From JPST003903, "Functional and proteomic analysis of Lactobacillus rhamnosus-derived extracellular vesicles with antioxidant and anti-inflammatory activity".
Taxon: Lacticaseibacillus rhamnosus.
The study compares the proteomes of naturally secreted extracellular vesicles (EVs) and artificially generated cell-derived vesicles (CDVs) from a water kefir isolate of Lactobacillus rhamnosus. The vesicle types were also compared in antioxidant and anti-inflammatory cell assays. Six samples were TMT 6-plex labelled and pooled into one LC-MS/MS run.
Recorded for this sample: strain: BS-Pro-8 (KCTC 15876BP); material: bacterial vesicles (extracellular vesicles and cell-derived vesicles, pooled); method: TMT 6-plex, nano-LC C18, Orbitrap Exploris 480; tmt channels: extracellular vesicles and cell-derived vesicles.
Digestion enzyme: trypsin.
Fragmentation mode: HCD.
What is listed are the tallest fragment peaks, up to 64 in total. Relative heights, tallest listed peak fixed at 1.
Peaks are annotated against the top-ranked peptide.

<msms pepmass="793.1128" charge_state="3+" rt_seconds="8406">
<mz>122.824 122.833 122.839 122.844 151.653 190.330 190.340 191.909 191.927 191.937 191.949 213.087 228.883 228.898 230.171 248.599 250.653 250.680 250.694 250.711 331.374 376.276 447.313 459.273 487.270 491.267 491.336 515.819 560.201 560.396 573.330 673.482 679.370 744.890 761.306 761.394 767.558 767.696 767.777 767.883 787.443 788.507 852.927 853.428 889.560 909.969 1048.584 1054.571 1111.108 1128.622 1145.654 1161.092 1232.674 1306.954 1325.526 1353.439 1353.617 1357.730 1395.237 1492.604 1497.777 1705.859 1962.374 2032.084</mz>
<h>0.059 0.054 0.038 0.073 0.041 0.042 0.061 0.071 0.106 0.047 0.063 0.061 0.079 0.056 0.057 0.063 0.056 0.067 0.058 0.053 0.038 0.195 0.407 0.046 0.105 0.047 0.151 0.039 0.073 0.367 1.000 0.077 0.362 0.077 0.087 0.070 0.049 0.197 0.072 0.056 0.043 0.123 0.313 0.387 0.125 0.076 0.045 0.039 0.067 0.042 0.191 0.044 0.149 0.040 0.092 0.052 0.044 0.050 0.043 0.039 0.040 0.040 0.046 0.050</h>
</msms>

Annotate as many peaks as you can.
376.28: y(1) +K(tmt), 447.31: y(2) +A, 560.40: y(3) +L, 673.48: y(4) +I, 788.51: y(5) +D, 889.56: y(6) +T, 1232.67: y(9) +PDM, 459.27: b(6)++, 515.82: b(7)++ +L, 1145.65: b(8) +D, 573.33: b(8)++, 1357.73: b(10) +PD, 679.37: b(10)++, 744.89: b(11)++ +M, 852.93: b(13)++ +TD, 1128.62: b(8)-NH3, 787.44: parent-NH3+++, 213.09: int. DP, 560.20: int. PDMTD, 230.17: whole tag, 853.43: b(13)++ iso1

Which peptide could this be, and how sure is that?
  (tmt)-RPLGTYLDPDMTDILAK(tmt) 99%